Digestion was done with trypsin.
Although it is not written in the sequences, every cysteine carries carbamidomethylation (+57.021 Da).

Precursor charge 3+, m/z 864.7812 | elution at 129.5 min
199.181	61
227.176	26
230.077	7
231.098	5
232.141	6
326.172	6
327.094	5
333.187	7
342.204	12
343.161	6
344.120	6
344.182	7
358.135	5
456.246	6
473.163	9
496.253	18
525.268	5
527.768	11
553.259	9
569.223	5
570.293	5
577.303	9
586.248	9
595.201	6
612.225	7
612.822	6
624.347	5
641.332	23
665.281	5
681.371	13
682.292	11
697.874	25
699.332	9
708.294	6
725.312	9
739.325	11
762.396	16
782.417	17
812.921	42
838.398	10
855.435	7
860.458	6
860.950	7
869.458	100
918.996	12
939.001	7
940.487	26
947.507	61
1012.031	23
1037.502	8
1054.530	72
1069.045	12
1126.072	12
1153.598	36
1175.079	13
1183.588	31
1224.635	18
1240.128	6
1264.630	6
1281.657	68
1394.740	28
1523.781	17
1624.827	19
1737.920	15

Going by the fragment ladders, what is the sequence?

Taking the precursor at m/z 864.7812 with its charge of 3+, we get a neutral mass of 2591.322 Da.

We read the y series from the C-terminus, starting from water plus a proton (19.018):
y2 232.141: +213.123 = possibly G + R, or N + V (order not shown)
y3 333.187: +101.046 = T
y4 496.253: +163.066 = Y
y5 624.347: +128.094 = K
y6 681.371: +57.024 = G
y7 782.417: +101.046 = T
y9 940.487: +158.070 = possibly A + S, or G + T (order not shown)
y10 1054.530: +114.043 = N
y11 1153.598: +99.068 = V
y12 1224.635: +71.037 = A
y13 1281.657: +57.022 = G
y14 1394.740: +113.083 = L/I
y15 1523.781: +129.041 = E
y16 1624.827: +101.046 = T
y17 1737.920: +113.093 = L/I
Difference between MH+ and the last y ion: 854.41 = an unread stretch

For the b series, read from the N-terminus and start from a proton (1.007):
b2 227.176: +226.169 = maybe L/I + L/I
b3 342.204: +115.028 = D
b4 456.246: +114.042 = N
b5 570.293: +114.047 = N
b6 699.332: +129.039 = E

Joining the ladders at b 699.332 and y 1737.920: 156.08 = possibly R, or G + V (order not shown)

These singly charged ions give only part of the sequence: [226.169 Da]DNNE[156.08 Da]LTELGAVN[158.070 Da]TGKYT[213.123 Da]. I and L are not distinguished.

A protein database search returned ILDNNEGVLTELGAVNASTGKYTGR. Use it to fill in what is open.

- IL: calculated 226.168, observed 226.169
- GV: calculated 156.090, observed 156.08
- AS: calculated 158.069, observed 158.070
- GR: calculated 213.123, observed 213.123
Total: 2591.319 Da calculated, 2591.322 Da from the precursor.

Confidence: 0.99
Peaks accounted for: 232.141 y2, 333.187 y3, 496.253 y4, 624.347 y5, 681.371 y6, 782.417 y7, 940.487 y9, 1054.530 y10, 527.768 y10 2+, 1153.598 y11, 577.303 y11 2+, 1224.635 y12, 612.822 y12 2+, 1281.657 y13, 641.332 y13 2+, 1394.740 y14, 697.874 y14 2+, 1523.781 y15, 762.396 y15 2+, 1624.827 y16, 812.921 y16 2+, 1737.920 y17, 918.996 y18 2+, 947.507 y19 2+, 1012.031 y20 2+, 1069.045 y21 2+, 1126.072 y22 2+, 1183.588 y23 2+, 1240.128 y24 2+, 227.176 b2, 342.204 b3, 456.246 b4, 570.293 b5, 699.332 b6, 1037.502 y10-NH3, 1264.630 y13-NH3, 860.458 y17-H2O 2+, 860.950 y17-NH3 2+, 939.001 y19-NH3 2+, 1175.079 y23-NH3 2+, 553.259 b5-NH3, 739.325 b7-NH3, 838.398 b8-NH3, 199.181 a2, 230.077 int. DN, 231.098 int. TE, 326.172 int. LTE-H2O, 343.161 int. LDN, 344.120 int. DNN, 344.182 int. LTE, 358.135 int. NNE, 473.163 int. DNNE